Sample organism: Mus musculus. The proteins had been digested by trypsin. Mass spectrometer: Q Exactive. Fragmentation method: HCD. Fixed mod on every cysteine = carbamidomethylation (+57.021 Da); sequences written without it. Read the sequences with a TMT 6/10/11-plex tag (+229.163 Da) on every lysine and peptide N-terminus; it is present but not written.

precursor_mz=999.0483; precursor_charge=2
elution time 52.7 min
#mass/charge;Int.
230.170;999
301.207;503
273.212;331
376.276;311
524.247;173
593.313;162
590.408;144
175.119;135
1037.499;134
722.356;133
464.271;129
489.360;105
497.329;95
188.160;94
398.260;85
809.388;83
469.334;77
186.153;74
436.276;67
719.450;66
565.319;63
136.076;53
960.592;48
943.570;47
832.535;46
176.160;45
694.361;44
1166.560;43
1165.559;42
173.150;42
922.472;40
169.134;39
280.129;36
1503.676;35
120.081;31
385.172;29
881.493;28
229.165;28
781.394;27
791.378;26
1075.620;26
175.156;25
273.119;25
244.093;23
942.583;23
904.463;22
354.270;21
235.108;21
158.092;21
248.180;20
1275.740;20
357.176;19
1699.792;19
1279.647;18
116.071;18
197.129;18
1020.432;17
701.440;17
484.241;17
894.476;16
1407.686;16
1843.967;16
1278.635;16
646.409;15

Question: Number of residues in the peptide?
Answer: 13 residues long.

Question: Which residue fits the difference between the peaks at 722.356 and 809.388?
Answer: The spacing comes out at 87.032. That corresponds to serine (S), residue mass 87.032.

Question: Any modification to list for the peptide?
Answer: No, nothing to report.

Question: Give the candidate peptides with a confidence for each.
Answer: AYEESLDQLETLK (confidence 99%)

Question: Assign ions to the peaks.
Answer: 136.076 imm(Y); 230.170 cleaved tag; 244.093 internal-DQ; 273.212 a(1)+; 301.207 b(1)+; 357.176 internal-LDQ; 376.276 y(1)+; 436.276 a(2)+; 464.271 b(2)+; 489.360 y(2)+; 565.319 a(3)+; 590.408 y(3)+; 593.313 b(3)+; 694.361 a(4)+; 701.440 y(4)-H2O+; 719.450 y(4)+; 722.356 b(4)+; 781.394 a(5)+; 791.378 b(5)-H2O+; 809.388 b(5)+; 832.535 y(5)+; 894.476 a(6)+; 904.463 b(6)-H2O+; 922.472 b(6)+; 942.583 y(6)-H2O+; 943.570 y(6)-NH3+; 960.592 y(6)+; 1037.499 b(7)+; 1075.620 y(7)+; 1165.559 b(8)+; 1166.560 b(8)+ isotope; 1275.740 y(9)+; 1278.635 b(9)+; 1279.647 b(9)+ isotope; 1407.686 b(10)+

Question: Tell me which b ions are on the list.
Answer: b1, b2, b3, b4, b5, b6, b7, b8, b9 and b10.

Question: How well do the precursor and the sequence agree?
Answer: The mass error is +2.5 ppm, as the calculated m/z is 999.0458.

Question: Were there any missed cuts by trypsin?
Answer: No missed sites.

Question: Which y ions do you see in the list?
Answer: y1, y2, y3, y4, y5, y6, y7 and y9.